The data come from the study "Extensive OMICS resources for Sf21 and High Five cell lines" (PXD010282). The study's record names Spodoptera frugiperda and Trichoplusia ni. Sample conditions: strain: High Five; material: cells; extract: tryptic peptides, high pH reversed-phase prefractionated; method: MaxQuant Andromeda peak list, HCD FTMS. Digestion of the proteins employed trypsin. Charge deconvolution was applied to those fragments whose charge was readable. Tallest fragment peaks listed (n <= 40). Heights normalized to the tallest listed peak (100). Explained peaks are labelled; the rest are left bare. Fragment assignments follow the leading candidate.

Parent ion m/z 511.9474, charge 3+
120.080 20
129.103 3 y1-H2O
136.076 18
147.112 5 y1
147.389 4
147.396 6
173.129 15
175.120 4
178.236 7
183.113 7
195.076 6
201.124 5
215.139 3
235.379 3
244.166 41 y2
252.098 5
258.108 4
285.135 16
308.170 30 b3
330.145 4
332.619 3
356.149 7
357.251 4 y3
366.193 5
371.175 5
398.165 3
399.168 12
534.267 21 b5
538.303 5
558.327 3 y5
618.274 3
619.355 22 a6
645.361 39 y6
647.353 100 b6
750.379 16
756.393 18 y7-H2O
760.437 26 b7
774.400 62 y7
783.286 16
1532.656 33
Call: VAHPELIESSNLPK, very high
Modified residues: none | Calculated monoisotopic mass: 1532.8199 Da | Precursor error: +0.3 ppm | Matched intensity: 61% | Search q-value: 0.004 | Organism: Trichoplusia ni | Residues the ladder does not order: V1-H3, P4-E5, S10-N11